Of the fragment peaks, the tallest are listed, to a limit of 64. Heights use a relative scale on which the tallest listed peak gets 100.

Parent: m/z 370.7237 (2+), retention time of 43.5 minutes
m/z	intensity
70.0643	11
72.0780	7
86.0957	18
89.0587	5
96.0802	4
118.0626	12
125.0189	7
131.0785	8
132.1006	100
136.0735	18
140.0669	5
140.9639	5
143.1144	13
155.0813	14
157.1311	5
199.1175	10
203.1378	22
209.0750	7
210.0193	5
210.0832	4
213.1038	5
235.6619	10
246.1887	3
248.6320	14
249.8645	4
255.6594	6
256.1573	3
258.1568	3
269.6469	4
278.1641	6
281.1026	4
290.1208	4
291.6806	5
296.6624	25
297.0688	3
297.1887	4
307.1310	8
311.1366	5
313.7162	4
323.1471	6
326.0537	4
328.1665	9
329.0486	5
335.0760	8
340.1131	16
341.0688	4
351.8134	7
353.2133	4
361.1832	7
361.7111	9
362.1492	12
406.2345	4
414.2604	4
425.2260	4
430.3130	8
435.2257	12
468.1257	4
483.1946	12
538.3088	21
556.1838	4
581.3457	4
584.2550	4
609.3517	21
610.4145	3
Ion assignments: imm P at 70.06, imm L/I at 86.10, y1 at 132.10, y2 at 203.14, b6-NH3^2+ at 296.66, b3 at 328.17, b4 at 425.23, b5 at 538.31, a6 at 581.35, b6 at 609.35
Call: GRNPLAL, probability 0.85
Modifications: none
Chemical formula: C32H57N11O9
Calculated monoisotopic mass: 739.4341 Da
Intensity explained: 39%
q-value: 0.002
Protein match: DEAD-box ATP-dependent RNA helicase 53 (L484_017721, W9T057)
Position in protein: 174-180
Peptide ends: one end was not made by the enzyme
Order not shown by the fragments: G1-N3

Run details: In terms of species, the sample is from Morus alba. Conditions of this sample: material: suspension culture cells; extract: total protein, phenol extraction, tryptic digest. Digestion of the proteins employed trypsin. MS instrument: 6550 iFunnel Q-TOF LC/MS | fragmentation: CID.